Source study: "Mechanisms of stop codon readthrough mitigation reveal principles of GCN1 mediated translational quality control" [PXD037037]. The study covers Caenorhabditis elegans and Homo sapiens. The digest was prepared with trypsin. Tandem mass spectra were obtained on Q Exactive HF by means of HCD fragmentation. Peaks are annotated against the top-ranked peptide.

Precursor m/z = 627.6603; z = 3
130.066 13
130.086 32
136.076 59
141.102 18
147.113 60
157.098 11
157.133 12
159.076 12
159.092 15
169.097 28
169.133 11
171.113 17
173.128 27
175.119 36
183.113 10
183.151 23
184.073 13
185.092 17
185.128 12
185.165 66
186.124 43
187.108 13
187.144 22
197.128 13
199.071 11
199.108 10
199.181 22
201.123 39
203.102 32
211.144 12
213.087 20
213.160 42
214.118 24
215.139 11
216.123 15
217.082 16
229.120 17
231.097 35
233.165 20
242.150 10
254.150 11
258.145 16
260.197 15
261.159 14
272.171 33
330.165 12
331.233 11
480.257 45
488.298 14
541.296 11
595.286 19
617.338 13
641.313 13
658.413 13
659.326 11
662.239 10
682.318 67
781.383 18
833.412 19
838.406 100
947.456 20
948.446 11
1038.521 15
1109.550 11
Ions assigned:
175.119 y1 +R
480.257 y4 +FSA
595.286 y5 +D
682.318 y6 +S
781.383 y7 +V
838.406 y8 +G
1038.521 y10 +SI
213.160 b2 +LV
659.326 b6
641.313 b6-H2O
185.165 a2
258.145 SIG internal
330.165 VET internal
Peptide call: LVETSEIASIGVSDFSAR (0.99)
Modifications: none; Formula: C81H133N21O30; Precursor error: +3.4 ppm; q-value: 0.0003; Taxon: Caenorhabditis elegans